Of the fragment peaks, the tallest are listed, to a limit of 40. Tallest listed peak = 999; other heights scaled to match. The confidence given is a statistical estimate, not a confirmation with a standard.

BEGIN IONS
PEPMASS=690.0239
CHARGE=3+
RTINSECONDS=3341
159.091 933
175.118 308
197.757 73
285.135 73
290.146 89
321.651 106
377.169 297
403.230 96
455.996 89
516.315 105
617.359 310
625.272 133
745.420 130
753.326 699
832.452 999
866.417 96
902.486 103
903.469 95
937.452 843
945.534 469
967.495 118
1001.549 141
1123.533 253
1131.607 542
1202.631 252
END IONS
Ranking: {"HFEPNQLAWLSQTLLDR": "99%"}
Modified residues: none; Chemical formula: C94H142N26O27; Calculated monoisotopic mass: 2067.0538 Da; Mass error: -1.9 ppm; Backbone bonds with an ion: 13 of 16; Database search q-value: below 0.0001; Protein match: HEAT repeat-containing protein 1 (NEZAVI_LOCUS5637, A0A9P0H440); Species: Nezara viridula
Peak identities:
immonium W 159.09
y1 175.12
b2 285.14
y2 290.15
b6^2+ 377.17
y3 403.23
y4 516.32
y5 617.36
b5 625.27
y6 745.42
b6 753.33
y7 832.45
b7 866.42
b8 937.45
y8 945.53
b9 1123.53
y9 1131.61

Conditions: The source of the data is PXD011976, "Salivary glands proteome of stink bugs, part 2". Species: Nezara viridula. Experimental condition: material: salivary glands; sex and stage: mature female; extract: soluble protein extract, trypsin digest. The protease used was trypsin. Recorded on Q Exactive Plus.